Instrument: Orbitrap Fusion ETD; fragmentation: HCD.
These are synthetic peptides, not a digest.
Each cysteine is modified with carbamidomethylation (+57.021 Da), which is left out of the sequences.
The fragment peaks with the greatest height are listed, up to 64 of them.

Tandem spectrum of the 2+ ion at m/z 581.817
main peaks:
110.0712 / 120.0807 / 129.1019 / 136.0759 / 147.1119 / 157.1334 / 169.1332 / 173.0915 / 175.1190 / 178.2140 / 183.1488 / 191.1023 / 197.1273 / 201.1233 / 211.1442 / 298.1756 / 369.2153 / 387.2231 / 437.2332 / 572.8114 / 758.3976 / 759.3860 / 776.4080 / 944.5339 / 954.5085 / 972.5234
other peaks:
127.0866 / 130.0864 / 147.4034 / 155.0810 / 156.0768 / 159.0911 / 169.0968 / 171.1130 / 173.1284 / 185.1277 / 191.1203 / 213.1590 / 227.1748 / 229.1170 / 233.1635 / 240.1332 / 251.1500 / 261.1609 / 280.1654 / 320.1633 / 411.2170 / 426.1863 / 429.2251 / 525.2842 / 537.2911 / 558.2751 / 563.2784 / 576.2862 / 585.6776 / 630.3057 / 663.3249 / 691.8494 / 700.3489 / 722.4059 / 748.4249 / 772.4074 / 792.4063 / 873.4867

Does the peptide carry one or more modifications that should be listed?
None to report.

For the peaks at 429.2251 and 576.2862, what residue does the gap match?
Observed 147.0611, residue mass 147.0684, matched to phenylalanine (F).

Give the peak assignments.
120.0807 [immonium F] | 159.0911 [immonium W] | 169.1332 [internal-PV-CO] | 173.0915 [y2-H2O] | 173.1284 [internal-SL-CO] | 183.1488 [internal-LP-CO] | 191.1023 [y2] | 197.1273 [internal-PV] | 201.1233 [internal-SL] | 211.1442 [internal-LP] | 280.1654 [internal-SLP-H2O] | 298.1756 [internal-SLP] | 369.2153 [y4-H2O] | 387.2231 [y4] | 411.2170 [b3-H2O] | 429.2251 [b3] | 437.2332 [b7 2+] | 537.2911 [b9 2+] | 558.2751 [b4-H2O] | 572.8114 [p-H2O 2+] | 576.2862 [b4] | 663.3249 [b5] | 758.3976 [b6-H2O] | 759.3860 [b6-NH3] | 776.4080 [b6] | 944.5339 [a8] | 954.5085 [b8-H2O] | 972.5234 [b8]

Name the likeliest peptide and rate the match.
KNWFSLPVTA
Conf.: high, 99%

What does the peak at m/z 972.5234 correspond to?
The peak at m/z 972.5234 comes from b8, that is, the first 8 residues (KNWFSLPV), charge 1+.

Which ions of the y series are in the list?
y2 and y4.